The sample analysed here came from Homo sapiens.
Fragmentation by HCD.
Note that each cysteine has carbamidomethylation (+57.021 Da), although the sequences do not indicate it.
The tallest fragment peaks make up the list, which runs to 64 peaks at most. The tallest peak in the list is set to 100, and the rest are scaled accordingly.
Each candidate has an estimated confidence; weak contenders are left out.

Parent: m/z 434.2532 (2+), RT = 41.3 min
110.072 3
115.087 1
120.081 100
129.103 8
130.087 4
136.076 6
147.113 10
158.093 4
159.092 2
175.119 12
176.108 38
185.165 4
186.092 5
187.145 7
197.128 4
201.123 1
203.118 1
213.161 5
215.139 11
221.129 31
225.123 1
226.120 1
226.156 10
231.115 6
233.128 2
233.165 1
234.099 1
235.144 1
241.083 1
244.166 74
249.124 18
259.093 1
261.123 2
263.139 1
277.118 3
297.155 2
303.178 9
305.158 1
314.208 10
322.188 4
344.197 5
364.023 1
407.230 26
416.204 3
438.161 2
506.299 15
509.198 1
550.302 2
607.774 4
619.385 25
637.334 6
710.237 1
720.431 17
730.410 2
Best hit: FTIVYPK
Estimated probability: 0.99
Mods: none | Precursor error: +1.9 ppm | Explained intensity: 77% | Protein's organism: Homo sapiens
Annotated peaks:
110.072 3 n/a
115.087 1 n/a
120.081 100 F immonium
129.103 8 y1-H2O
130.087 4 y1-NH3
136.076 6 Y immonium
147.113 10 y1
158.093 4 n/a
159.092 2 n/a
175.119 12 n/a
176.108 38 n/a
185.165 4 internal IV-CO
186.092 5 n/a
187.145 7 internal TI-CO
197.128 4 internal TI-H2O
201.123 1 n/a
203.118 1 n/a
213.161 5 internal IV
215.139 11 internal TI
221.129 31 a2
225.123 1 n/a
226.120 1 n/a
226.156 10 y2-H2O
231.115 6 b2-H2O
233.128 2 internal YP-CO
233.165 1 n/a
234.099 1 n/a
235.144 1 internal VY-CO
241.083 1 n/a
244.166 74 y2
249.124 18 b2
259.093 1 n/a
261.123 2 internal YP
263.139 1 internal VY
277.118 3 n/a
297.155 2 n/a
303.178 9 n/a
305.158 1 n/a
314.208 10 internal TIV
322.188 4 n/a
344.197 5 b3-H2O
364.023 1 n/a
407.230 26 y3
416.204 3 n/a
438.161 2 n/a
506.299 15 y4
509.198 1 n/a
550.302 2 n/a
607.774 4 n/a
619.385 25 y5
637.334 6 n/a
710.237 1 n/a
720.431 17 y6
730.410 2 n/a